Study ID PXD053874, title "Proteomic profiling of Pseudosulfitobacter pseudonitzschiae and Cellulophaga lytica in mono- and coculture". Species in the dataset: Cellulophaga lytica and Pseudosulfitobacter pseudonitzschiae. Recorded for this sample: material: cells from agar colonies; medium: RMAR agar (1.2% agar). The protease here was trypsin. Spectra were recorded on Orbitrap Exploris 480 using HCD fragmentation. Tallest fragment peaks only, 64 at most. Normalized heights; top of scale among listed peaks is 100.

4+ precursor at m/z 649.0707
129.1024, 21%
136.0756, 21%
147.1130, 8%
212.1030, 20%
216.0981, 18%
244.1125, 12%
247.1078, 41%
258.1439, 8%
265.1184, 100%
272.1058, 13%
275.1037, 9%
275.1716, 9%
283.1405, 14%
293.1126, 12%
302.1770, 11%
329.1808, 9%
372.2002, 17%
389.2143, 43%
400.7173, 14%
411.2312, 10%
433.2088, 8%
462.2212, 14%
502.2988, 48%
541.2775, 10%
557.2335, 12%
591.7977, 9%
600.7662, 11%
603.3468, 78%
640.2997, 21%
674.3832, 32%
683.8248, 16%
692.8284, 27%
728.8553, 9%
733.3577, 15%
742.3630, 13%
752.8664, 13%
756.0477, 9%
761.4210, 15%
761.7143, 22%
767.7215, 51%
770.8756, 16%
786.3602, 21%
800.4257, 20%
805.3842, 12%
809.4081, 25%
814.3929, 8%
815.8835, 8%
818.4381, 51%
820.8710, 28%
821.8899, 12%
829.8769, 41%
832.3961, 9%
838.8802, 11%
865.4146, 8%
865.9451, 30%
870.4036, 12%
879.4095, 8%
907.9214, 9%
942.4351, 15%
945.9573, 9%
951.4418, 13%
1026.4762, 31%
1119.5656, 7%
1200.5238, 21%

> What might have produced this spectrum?
#1 EYPNAKFTVEGHTDSVGSATLNQK (secure)

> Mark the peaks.
129.1024  y1-H2O
136.0756  imm Y
147.1130  y1
212.1030  int(PN)
216.0981  int(GSA)
258.1439  y2-NH3
265.1184  a2
275.1037  b2-H2O
275.1716  y2
283.1405  int(PNA)
293.1126  b2
302.1770  y5^2
329.1808  y6-NH3^2
389.2143  y3
400.7173  y8-H2O^2
502.2988  y4
557.2335  b5-H2O
603.3468  y5
674.3832  y6
761.4210  y7
767.7215  y22^3
786.3602  b14-H2O^2
800.4257  y8-H2O
818.4381  y8
829.8769  b15-H2O^2
832.3961  b7-H2O
838.8802  b15^2
879.4095  b16-H2O^2
907.9214  b17-H2O^2
945.9573  y18^2
1119.5656  y11

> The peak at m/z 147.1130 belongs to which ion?
That's y1 at m/z 147.1130, in other words the last residue (K), charge 1+.